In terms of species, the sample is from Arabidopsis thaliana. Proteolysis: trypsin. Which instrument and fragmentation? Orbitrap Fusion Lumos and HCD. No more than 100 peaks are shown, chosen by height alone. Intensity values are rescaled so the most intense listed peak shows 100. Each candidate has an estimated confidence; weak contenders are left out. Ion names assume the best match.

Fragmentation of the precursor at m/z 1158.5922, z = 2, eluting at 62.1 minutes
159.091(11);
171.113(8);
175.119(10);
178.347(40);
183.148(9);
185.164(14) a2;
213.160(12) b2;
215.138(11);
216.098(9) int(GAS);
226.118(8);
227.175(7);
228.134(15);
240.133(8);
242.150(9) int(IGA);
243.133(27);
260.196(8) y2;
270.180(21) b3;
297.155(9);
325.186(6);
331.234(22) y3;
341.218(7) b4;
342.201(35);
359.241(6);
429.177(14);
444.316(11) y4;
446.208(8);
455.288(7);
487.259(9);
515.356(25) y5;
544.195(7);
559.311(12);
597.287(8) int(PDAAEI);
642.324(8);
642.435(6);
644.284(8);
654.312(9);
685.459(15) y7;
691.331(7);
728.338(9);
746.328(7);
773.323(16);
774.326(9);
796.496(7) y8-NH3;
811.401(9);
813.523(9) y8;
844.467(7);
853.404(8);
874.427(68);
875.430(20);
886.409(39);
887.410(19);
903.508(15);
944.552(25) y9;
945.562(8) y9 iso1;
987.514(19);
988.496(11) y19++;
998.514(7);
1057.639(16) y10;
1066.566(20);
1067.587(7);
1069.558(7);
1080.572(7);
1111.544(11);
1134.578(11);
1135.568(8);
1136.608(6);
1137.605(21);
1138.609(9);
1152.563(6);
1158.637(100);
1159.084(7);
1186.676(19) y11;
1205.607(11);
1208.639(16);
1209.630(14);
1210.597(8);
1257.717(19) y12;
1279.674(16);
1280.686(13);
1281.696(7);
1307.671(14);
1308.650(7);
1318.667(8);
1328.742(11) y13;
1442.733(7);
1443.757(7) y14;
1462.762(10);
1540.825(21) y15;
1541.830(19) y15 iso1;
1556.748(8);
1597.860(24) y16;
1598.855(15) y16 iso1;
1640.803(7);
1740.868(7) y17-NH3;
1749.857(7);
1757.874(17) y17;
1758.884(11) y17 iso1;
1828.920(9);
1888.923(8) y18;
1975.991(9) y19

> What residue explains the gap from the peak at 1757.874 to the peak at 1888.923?
With a residue mass of 131.040, methionine (M) matches the gap of 131.049.

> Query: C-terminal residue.
K = lysine.

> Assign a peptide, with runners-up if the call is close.
VIGASMC(+57.02)GPDAAEIMQGIAIALK (confidence 0.99)